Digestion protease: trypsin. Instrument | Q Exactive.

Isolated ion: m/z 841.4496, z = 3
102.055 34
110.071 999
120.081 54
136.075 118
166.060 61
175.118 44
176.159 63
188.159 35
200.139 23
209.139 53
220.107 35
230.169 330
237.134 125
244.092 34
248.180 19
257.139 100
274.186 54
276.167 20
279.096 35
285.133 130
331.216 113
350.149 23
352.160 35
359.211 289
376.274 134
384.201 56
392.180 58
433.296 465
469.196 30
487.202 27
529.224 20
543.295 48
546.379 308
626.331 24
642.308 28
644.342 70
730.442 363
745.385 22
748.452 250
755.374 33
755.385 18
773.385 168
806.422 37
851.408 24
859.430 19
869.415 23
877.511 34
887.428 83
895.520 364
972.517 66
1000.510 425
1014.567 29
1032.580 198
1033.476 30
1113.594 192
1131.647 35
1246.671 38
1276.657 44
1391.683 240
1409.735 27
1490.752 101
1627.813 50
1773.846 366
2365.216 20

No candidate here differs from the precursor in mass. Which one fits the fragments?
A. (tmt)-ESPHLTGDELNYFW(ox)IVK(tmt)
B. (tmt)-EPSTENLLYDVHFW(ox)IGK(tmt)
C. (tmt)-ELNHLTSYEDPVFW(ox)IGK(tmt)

Candidate B.

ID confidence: high
Peak annotations: y1 +K(tmt) at 376.274, y2 +G at 433.296, y3 +I at 546.379, y4 +W(ox) at 748.452, y5 +F at 895.520, y6 +H at 1032.580, y7 +V at 1131.647, y8 +D at 1246.671, y9 +Y at 1409.735, b1 +(tmt)-E at 359.211, b3 +PS at 543.295, b4 +T at 644.342, b5 +E at 773.385, b6 +N at 887.428, b7 +L at 1000.510, b8 +L at 1113.594, b9 +Y at 1276.657, b10 +D at 1391.683, b11 +V at 1490.752, b12 +H at 1627.813, y4-H2O at 730.442, b4-H2O at 626.331, b5-H2O at 755.374, b6-H2O at 869.415, a1 at 331.216, a5 at 745.385, a6 at 859.430, a7 at 972.517, int. VH-CO at 209.139, int. VH at 237.134, int. EN at 244.092, int. HF-CO at 257.139, int. YD at 279.096, int. HF at 285.133, int. FW(ox) at 350.149, int. DVH at 352.160, int. VHF at 384.201, int. LYD at 392.180, int. PSTEN at 529.224, int. PSTENL at 642.308, imm. E at 102.055, imm. H at 110.071, imm. F at 120.081, imm. Y at 136.075, cleaved tag at 230.169